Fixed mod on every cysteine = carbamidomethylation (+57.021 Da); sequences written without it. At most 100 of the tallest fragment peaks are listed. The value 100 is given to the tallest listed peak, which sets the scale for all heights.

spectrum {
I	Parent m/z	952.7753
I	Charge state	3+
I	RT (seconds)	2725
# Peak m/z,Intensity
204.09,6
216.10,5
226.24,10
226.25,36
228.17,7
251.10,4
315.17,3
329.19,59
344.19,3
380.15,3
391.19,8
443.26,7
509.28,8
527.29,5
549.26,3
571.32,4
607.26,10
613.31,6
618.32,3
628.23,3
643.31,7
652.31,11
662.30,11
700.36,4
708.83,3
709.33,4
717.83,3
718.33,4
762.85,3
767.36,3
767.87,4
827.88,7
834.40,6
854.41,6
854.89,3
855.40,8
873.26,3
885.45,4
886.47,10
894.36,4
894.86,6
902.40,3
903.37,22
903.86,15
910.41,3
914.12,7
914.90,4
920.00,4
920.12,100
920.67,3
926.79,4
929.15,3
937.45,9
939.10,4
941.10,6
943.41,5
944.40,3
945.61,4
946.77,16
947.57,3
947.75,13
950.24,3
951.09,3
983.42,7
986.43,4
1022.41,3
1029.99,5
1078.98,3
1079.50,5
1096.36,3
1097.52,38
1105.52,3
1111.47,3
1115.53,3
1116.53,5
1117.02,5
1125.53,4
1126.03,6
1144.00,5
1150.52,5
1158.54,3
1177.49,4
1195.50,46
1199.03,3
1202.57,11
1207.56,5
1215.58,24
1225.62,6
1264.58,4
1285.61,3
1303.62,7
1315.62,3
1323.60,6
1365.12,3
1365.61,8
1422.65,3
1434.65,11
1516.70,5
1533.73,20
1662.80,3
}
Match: KSQVQESVSNDTMVKPDSSTTPT[+79.9663]PGR - uncertain, 55%; else KSQVQESVSNDTMVKPDSSTT[+79.9663]PTPGR - outside chance, 15%; else KSQVQESVSNDTMVKPDS[+79.9663]STTPTPGR - outside chance, 15%; else KSQVQESVSNDTMVKPDSS[+79.9663]TTPTPGR - outside chance, 10%
Same sequence; the site is what is uncertain.
Protein's organism: Arabidopsis thaliana
Annotated peaks, taking the likeliest candidate:
internal SQ: 216.10
internal VK: 228.17
internal SQV: 315.17
y3: 329.19
b3: 344.19
b4: 443.26
y5-H3PO4: 509.28
y11-H3PO4++: 549.26
b5: 571.32
y5: 607.26
y12-H3PO4++: 613.31
b12-H2O++: 643.31
b12++: 652.31
y12++: 662.30
b6: 700.36
b13-H2O++: 708.83
b13-NH3++: 709.33
b13++: 717.83
b13++ iso1: 718.33
b14++: 767.36
b14++ iso1: 767.87
y15++: 827.88
y9-H3PO4: 885.45
b8: 886.47
prec-H3PO4+++: 920.12
b17++: 937.45
prec-H2O+++: 946.77
y9: 983.42
y20-H3PO4++: 1029.99
y20++: 1078.98
y11-H3PO4: 1097.52
b21-H2O++: 1116.53
b21-NH3++: 1117.02
b21++: 1125.53
b21++ iso1: 1126.03
y22-H3PO4++: 1158.54
y11-H2O: 1177.49
y11: 1195.50
y22-NH3++: 1199.03
b11: 1202.57
b23-H3PO4++: 1215.58
y12-H3PO4: 1225.62
b23++: 1264.58
b12-H2O: 1285.61
b12: 1303.62
y25-H3PO4++: 1315.62
y12: 1323.60
y13: 1422.65
b13: 1434.65
b14-NH3: 1516.70
b14: 1533.73

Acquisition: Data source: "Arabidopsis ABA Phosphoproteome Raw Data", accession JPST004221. The sample was prepared from Arabidopsis thaliana. The study tracks how the Arabidopsis phosphoproteome responds to abscisic acid over time in shoots and roots. Two-week-old wild-type Col-0 seedlings were treated with 50 µM ABA for 0, 15, 30 and 90 min, with three independent biological replicates per condition. The sample: strain: Col-0; genotype: wild type; material: shoot; treatment: abscisic acid (ABA); dose: 50 µM; time: 90 min; extract: phosphopeptide enrichment (HAMMOC). The peptides result from digestion with trypsin. MS2 spectra: HCD, acquired on Q Exactive.